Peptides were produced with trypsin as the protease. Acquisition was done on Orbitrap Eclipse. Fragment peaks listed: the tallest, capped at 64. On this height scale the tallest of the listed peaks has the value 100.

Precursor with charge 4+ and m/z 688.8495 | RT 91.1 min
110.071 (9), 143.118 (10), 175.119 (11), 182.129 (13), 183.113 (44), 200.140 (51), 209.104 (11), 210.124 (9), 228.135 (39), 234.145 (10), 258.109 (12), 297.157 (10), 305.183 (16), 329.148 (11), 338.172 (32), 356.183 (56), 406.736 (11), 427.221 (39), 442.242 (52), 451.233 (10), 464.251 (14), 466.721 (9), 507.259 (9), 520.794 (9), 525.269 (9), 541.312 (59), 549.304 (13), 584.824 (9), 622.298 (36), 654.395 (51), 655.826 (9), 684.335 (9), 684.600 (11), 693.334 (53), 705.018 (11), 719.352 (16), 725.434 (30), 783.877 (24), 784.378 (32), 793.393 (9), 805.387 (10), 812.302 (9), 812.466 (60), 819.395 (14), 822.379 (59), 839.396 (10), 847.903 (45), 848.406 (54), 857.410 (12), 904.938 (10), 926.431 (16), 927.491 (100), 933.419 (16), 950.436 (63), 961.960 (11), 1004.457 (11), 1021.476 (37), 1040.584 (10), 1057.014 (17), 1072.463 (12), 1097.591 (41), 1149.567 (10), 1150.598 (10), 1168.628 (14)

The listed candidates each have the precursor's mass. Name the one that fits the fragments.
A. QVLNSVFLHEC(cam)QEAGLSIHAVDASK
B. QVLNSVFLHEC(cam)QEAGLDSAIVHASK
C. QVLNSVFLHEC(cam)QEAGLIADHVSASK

B

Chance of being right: 99%
Peak identities:
* 110.071 = imm H
* 200.140 = a2
* 209.104 = internal HA
* 210.124 = b2-18
* 228.135 = b2
* 234.145 = y2
* 258.109 = internal QE
* 305.183 = y3
* 329.148 = internal QEA
* 406.736 = y8^2+
* 442.242 = y4
* 464.251 = y9^2+
* 520.794 = y10^2+
* 525.269 = b5-17
* 541.312 = y5
* 549.304 = y11^2+
* 584.824 = y12^2+
* 654.395 = y6
* 684.600 = prec-17^4+
* 719.352 = b12-18^2+
* 725.434 = y7
* 783.877 = b13-18^2+
* 784.378 = b13-17^2+
* 793.393 = y15^2+
* 812.466 = y8
* 819.395 = b14-18^2+
* 847.903 = b15-18^2+
* 848.406 = b15-17^2+
* 904.938 = b16-17^2+
* 926.431 = y17^2+
* 927.491 = y9
* 961.960 = b17-18^2+
* 1040.584 = y10
* 1097.591 = y11
* 1149.567 = y21^2+
* 1150.598 = b10-17
* 1168.628 = y12